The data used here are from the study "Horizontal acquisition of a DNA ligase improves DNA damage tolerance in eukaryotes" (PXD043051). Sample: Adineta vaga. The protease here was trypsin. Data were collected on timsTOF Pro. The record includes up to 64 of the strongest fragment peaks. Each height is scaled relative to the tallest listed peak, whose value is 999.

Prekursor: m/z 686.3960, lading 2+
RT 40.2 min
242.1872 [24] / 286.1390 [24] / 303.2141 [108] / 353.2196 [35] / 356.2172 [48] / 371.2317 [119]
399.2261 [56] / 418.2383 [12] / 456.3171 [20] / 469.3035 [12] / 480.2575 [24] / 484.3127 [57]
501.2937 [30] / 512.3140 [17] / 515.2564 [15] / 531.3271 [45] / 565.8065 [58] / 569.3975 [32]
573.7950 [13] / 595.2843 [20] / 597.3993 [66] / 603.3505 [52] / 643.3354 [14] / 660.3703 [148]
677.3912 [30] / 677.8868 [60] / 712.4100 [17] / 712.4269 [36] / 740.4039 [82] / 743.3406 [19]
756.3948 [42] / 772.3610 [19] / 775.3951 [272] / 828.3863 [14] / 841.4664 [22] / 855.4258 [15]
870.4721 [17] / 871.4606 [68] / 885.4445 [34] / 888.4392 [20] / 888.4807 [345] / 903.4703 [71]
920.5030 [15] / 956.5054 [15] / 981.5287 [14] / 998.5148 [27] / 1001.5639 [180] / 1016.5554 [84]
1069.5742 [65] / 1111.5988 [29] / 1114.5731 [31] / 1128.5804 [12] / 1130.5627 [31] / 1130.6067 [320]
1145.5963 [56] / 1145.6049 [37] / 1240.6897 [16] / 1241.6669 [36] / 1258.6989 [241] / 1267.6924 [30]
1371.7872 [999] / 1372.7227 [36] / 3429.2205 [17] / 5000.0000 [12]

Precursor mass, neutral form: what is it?
1370.777 Da [(m/z − 1.00728) × 2].

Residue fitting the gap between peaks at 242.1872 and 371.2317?
The interval measures 129.0445 and matches glutamate (E), residue mass 129.0426.

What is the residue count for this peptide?
Number of residues: 11.

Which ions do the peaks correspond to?
precursor	1371.7872
y7	888.4807
y9	1130.6067
y6	775.3951
y10	1258.6989
y8	1001.5639
y5	660.3703
b3	371.2317
y2	303.2141
y7-NH3	871.4606
b5	597.3993
b9	1069.5742
precursor-NH3 2+	677.8868
y9 2+	565.8065
b4	484.3127
int(EIL)	356.2172
y4	531.3271
y10-NH3	1241.6669
b6	712.4269
b3-H2O	353.2196
precursor-H2O 2+	677.3912
y8 2+	501.2937
b2	242.1872
b7	841.4664
a4	456.3171
y7-H2O	870.4721
y10-H2O	1240.6897
y5-NH3	643.3354
y3	418.2383

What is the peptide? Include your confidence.
LKEILDELDKR
Estimated probability: 99%

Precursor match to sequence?
The calculated m/z is 686.3957, so the error is +0.4 ppm.